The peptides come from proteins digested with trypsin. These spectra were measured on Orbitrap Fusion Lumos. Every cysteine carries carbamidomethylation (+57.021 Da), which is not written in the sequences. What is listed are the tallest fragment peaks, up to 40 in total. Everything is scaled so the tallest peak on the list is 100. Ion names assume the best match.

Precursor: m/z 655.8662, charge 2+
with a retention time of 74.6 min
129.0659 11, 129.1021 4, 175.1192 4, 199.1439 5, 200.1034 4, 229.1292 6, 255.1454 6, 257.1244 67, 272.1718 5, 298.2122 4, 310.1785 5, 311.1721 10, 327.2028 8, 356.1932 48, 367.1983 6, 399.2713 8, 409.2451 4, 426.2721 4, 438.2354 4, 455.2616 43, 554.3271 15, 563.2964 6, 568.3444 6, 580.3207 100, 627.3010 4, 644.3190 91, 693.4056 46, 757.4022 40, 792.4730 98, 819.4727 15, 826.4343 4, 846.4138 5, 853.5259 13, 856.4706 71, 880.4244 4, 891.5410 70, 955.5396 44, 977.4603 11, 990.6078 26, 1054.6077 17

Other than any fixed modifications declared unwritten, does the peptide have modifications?
Yes, this peptide has oxidation on M11.

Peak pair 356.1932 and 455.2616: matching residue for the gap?
The residue mass of valine (V) is 99.0684, which matches the gap of 99.0684.

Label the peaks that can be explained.
175.1192: y1, 272.1718: y2, 644.3190: y6, 757.4022: y7, 856.4706: y8, 955.5396: y9, 1054.6077: y10, 129.0659: b2, 257.1244: b3, 356.1932: b4, 455.2616: b5, 554.3271: b6, 255.1454: y2-NH3, 580.3207: y6-CH4SO, 693.4056: y7-CH4SO, 792.4730: y8-CH4SO, 891.5410: y9-CH4SO, 990.6078: y10-CH4SO, 438.2354: b5-NH3, 229.1292: a3, 199.1439: int. VV, 200.1034: int. AQ, 298.2122: int. VVV, 327.2028: int. QVV, 426.2721: int. QVVV

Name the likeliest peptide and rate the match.
GAQVVVIPAGM[Oxidation]PR (near certain)

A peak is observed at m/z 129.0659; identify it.
m/z 129.0659 is assigned as b2, that is, the first 2 residues (GA), charge 1+.

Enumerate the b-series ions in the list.
b2, b3, b4, b5 and b6.

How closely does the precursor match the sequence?
Calculation gives m/z 655.8661, hence an error of +0.2 ppm.